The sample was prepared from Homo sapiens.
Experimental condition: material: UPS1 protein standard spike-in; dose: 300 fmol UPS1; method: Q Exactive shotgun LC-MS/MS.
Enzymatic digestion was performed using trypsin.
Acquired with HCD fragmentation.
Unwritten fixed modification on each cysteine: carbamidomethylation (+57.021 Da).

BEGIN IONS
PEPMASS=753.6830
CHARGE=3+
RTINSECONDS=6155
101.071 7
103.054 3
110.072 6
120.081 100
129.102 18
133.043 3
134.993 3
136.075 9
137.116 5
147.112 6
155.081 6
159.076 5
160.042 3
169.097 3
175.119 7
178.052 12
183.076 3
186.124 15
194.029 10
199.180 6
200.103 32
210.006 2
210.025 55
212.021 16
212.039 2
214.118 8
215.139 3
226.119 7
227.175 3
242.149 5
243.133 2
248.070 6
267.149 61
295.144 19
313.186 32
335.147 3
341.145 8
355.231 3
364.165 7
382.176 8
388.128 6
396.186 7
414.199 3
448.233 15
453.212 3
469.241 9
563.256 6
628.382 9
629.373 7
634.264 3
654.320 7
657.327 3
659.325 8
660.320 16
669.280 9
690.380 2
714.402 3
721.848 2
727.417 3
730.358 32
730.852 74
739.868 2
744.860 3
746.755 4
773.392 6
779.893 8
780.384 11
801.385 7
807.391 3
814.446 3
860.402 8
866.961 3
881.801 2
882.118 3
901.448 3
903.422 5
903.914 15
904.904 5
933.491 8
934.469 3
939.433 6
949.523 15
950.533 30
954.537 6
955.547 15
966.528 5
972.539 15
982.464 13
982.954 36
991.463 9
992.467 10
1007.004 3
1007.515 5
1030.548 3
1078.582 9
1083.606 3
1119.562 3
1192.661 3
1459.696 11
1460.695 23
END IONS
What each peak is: imm. Q = 101.071, imm. F = 120.081, imm. C(cam) = 133.043, internal PG = 155.081, internal SA = 159.076, y1 = 175.119, internal KG = 186.124, internal PGA = 226.119, internal SC = 248.070, a2 = 267.149, b2 = 295.144, y2 = 335.147, internal PGAD = 341.145, b3-H2O = 364.165, b3 = 382.176, y3 = 448.233, b4 = 453.212, internal PGADK = 469.241, y4 = 563.256, y5 = 660.320, y13-H2O(2+) = 721.848, y13(2+) = 730.852, y14(2+) = 780.384, y6 = 807.391, y15(2+) = 860.402, y16(2+) = 903.914, y17(2+) = 939.433, y18(2+) = 982.954, y8 = 992.467, y13 = 1460.695
Putative IDs:
  FFSASCVPGADKGQFPN(deam)LCR, probability 99%
Elemental formula: C99H147N27O30S2; Precursor error: +1.0 ppm; Explained intensity: 47%; Backbone bonds with an ion: 13 of 19; Measured neutral mass: 2258.027 Da; Residues the ladder does not order: P8-K12, G13-Q14